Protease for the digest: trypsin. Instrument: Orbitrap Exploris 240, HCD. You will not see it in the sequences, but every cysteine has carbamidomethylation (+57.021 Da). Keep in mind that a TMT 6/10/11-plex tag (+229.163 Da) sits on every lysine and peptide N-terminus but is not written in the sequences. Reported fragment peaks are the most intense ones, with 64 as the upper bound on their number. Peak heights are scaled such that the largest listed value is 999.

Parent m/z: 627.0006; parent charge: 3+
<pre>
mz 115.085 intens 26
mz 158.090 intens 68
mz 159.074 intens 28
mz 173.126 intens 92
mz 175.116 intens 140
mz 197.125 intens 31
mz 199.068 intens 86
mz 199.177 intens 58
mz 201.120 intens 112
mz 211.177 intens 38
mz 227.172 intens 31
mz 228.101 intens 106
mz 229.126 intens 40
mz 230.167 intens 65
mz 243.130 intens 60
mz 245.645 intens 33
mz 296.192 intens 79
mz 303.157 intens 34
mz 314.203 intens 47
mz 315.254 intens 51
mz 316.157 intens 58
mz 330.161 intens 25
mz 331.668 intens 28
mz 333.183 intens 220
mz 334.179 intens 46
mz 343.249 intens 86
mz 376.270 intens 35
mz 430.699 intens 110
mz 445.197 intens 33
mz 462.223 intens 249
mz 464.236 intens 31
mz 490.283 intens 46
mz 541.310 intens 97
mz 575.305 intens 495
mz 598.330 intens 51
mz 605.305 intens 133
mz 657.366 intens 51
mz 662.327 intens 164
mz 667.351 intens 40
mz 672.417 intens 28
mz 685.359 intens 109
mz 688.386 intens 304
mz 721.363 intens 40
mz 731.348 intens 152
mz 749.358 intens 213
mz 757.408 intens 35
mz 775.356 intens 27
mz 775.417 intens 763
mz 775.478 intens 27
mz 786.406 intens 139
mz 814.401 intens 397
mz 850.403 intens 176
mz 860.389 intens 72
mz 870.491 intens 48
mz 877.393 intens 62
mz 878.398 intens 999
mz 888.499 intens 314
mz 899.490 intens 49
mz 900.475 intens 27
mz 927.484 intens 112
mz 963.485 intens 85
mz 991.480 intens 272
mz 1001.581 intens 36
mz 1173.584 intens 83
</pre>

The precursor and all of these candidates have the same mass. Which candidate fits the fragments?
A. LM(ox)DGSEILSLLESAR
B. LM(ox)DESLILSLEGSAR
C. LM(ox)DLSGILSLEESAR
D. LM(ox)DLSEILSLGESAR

(A)
How many b and y ions match? 15 for A, 5 for B, 6 for C and 6 for D.

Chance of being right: 0.99
Ions assigned:
158.090,y1-NH3+
159.074,internal SA
173.126,internal LS-CO
175.116,y1+
199.177,internal IL-CO
201.120,internal LS
227.172,internal IL
229.126,y2-NH3+
230.167,cleaved tag
243.130,internal EI
296.192,internal ILS-H2O
314.203,internal ILS
315.254,a1+
316.157,y3-NH3+
330.161,internal SEI
333.183,y3+
343.249,b1+
445.197,y4-NH3+
462.223,y4+
490.283,b2+
541.310,b3-CH4SO+
575.305,y5+
598.330,b4-CH4SO+
605.305,b3+
662.327,b4+
685.359,b5-CH4SO+
688.386,y6+
721.363,a5+
731.348,b5-H2O+
749.358,b5+
757.408,y7-H2O+
775.417,y7+
814.401,b6-CH4SO+
850.403,a6+
860.389,b6-H2O+
870.491,y8-H2O+
878.398,b6+
888.499,y8+
927.484,b7-CH4SO+
963.485,a7+
991.480,b7+
1001.581,y9+
1173.584,b9-H2O+